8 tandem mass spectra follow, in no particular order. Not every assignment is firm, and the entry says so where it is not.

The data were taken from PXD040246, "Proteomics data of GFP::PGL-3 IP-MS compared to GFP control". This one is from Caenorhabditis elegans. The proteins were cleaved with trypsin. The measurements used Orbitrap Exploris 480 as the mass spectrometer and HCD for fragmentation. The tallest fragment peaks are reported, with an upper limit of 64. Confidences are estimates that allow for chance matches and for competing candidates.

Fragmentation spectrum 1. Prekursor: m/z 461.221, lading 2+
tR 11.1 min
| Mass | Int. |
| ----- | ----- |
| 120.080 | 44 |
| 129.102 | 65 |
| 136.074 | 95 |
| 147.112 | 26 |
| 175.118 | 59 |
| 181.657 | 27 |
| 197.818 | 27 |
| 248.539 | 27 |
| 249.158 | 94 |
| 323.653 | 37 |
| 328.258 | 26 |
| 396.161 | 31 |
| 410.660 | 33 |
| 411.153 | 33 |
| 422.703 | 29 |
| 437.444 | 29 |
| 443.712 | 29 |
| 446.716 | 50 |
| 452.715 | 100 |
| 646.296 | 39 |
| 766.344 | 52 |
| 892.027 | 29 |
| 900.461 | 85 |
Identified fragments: nothing assigned
Sequence: unassigned
Neutral mass: 920.427 Da

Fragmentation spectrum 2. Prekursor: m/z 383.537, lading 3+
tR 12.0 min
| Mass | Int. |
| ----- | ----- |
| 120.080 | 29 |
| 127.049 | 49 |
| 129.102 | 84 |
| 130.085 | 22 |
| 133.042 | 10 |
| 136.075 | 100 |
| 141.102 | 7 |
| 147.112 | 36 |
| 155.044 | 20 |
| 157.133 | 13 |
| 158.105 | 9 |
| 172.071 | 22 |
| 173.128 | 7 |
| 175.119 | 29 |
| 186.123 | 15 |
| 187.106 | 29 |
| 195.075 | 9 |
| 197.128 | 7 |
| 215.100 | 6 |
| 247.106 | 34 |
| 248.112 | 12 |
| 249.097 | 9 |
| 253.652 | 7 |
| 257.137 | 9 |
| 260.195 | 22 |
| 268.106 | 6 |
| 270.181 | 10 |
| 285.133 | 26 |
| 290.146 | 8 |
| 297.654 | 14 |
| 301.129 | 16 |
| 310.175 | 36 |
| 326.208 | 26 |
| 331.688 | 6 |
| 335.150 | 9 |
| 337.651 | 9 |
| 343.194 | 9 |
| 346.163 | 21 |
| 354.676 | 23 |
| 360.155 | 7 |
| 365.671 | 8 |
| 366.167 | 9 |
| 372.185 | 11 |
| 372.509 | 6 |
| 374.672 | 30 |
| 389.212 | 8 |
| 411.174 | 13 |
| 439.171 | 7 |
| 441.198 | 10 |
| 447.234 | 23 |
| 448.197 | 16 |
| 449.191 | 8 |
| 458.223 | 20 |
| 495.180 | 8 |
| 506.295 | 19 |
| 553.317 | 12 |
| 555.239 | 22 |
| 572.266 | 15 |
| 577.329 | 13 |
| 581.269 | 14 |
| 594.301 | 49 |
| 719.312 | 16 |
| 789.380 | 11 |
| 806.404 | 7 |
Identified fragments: nothing assigned
Sequence: no confident match
Neutral mass: 1147.589 Da

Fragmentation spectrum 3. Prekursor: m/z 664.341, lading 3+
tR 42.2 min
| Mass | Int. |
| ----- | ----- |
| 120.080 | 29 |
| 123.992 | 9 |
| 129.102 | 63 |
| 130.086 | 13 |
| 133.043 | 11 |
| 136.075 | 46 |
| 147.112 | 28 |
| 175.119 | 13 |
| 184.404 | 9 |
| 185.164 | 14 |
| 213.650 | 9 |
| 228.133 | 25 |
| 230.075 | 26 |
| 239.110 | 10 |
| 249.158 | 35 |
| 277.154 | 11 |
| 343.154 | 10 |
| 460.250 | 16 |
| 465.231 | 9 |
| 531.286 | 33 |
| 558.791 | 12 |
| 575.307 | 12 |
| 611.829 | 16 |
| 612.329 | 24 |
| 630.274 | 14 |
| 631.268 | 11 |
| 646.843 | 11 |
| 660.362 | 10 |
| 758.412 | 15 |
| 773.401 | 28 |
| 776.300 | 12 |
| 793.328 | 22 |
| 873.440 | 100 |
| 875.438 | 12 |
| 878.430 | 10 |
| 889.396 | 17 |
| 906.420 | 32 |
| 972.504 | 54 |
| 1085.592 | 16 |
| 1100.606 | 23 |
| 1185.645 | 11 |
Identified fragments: nothing assigned
Sequence: no reliable match
Neutral mass: 1990.001 Da

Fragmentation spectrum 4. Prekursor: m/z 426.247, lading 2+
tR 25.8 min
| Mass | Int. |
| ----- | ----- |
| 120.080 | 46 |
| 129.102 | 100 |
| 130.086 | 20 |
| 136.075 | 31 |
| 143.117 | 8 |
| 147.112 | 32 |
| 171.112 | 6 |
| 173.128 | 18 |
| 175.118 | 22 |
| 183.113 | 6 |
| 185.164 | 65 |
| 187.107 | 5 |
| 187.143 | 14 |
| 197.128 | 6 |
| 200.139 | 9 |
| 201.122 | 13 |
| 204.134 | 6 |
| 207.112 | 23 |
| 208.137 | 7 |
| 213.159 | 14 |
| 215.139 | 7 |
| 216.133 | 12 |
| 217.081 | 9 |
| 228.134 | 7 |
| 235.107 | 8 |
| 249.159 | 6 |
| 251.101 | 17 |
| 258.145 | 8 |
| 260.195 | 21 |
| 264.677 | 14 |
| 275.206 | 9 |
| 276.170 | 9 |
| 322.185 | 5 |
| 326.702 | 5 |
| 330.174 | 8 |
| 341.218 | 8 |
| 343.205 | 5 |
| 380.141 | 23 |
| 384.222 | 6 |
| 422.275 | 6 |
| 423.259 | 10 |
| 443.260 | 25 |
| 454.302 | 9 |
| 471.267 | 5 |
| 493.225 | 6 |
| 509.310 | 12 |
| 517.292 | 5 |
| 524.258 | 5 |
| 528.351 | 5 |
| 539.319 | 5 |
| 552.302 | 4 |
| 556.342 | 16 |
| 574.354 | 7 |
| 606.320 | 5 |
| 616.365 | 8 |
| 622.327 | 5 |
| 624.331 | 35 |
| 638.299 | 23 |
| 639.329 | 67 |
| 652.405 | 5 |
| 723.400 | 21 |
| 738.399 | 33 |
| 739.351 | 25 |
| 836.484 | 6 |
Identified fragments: y1 at 147.112, y2 at 260.195, y3 at 423.259, y4 at 552.302, y5 at 639.329, y6 at 738.399, b2 at 213.159, y1-H2O at 129.102, y1-NH3 at 130.086, a2 at 185.164, SEY internal at 380.141, SEYL internal at 493.225, imm Y at 136.075
Sequence: IVSEYLK
Confidence in the match: 0.95
Modified residues: none
Neutral mass: 850.479 Da

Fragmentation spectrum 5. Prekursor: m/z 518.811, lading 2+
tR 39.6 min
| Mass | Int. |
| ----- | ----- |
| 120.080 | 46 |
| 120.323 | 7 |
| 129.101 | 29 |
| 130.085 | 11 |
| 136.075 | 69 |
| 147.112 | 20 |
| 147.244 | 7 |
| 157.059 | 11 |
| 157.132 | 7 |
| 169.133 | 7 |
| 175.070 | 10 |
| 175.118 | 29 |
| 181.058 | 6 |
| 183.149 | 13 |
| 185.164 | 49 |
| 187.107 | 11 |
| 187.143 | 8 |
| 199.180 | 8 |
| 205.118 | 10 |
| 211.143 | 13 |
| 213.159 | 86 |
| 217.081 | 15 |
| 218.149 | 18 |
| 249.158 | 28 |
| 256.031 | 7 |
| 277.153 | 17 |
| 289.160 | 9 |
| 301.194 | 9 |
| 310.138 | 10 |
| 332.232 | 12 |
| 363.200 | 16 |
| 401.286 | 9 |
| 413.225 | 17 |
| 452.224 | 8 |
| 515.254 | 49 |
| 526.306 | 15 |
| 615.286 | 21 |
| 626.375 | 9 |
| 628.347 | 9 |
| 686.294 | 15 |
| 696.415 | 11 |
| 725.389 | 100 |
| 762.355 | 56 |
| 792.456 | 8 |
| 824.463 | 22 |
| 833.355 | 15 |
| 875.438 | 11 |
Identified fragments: y1 at 175.118, y2 at 289.160, y4 at 515.254, y5 at 628.347, y6 at 725.389, y6²⁺ at 363.200, y7 at 824.463, b2 at 213.159, a2 at 185.164
Sequence: LVVPLPENR
Confidence in the match: 0.95
Modified residues: none
Neutral mass: 1035.607 Da

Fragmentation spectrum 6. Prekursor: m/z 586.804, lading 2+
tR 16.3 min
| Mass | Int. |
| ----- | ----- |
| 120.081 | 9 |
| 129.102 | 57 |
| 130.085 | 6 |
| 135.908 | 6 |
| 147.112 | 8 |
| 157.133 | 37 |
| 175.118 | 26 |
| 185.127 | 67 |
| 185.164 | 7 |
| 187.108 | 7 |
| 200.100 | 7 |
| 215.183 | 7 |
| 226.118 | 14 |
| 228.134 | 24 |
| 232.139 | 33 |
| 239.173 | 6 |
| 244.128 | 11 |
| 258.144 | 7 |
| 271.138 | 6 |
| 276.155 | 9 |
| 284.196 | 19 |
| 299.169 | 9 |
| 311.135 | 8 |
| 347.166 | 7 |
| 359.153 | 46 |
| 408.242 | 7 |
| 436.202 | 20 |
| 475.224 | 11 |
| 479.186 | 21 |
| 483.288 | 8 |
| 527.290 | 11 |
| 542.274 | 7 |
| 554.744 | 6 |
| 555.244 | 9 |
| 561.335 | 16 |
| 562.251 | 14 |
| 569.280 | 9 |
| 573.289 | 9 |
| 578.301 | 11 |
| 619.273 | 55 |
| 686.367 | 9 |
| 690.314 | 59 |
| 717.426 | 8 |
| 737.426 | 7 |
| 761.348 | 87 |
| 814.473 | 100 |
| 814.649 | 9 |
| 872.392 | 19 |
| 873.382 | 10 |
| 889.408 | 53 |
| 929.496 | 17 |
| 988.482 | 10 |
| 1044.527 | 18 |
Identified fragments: nothing assigned
Sequence: unassigned
Neutral mass: 1171.593 Da

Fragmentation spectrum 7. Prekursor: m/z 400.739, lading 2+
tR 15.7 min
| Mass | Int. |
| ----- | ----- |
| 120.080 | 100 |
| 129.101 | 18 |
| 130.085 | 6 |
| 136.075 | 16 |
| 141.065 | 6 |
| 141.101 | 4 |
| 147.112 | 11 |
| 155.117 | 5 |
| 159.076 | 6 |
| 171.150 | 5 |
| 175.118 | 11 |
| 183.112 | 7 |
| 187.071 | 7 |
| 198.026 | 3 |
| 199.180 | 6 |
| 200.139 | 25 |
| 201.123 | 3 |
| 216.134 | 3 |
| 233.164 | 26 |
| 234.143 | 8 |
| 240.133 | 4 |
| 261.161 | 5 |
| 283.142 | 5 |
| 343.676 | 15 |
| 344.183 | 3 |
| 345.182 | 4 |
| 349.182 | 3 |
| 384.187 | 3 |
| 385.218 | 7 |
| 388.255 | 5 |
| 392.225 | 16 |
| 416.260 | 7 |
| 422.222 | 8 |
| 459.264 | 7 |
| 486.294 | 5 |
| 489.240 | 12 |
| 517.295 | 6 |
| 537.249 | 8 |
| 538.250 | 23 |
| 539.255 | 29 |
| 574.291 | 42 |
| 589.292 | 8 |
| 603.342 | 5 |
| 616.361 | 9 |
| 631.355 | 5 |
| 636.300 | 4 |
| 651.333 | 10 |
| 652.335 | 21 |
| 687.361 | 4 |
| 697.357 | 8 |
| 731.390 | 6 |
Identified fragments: nothing assigned
Sequence: unassigned
Neutral mass: 799.463 Da

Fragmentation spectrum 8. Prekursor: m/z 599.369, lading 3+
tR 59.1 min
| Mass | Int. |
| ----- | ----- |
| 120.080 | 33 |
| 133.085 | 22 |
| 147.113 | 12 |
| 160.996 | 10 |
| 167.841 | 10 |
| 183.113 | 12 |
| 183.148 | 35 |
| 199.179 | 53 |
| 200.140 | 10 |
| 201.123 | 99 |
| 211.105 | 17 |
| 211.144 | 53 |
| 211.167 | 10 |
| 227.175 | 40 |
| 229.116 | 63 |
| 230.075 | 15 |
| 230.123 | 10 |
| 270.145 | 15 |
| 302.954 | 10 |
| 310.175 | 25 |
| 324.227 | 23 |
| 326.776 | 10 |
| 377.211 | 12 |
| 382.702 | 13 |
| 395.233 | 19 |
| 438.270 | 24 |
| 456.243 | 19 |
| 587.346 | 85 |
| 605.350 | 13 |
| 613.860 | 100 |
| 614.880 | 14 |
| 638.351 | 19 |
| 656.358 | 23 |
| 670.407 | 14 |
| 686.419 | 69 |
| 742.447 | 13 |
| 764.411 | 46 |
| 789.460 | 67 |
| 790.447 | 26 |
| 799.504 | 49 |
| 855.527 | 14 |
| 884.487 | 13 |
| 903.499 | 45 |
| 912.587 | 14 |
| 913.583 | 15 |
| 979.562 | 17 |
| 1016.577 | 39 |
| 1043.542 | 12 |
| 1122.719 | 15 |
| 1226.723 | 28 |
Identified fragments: y1 at 147.113, y6 at 587.346, y7 at 686.419, y8 at 799.504, y9 at 912.587, y11 at 1122.719, b2 at 227.175, b7-H2O at 656.358, a2 at 199.179, PLI internal at 324.227, y9 M+1 at 913.583
Sequence: ILSSATTPLIIVGAQALK
Confidence in the match: 0.90
Modified residues: none
Neutral mass: 1795.085 Da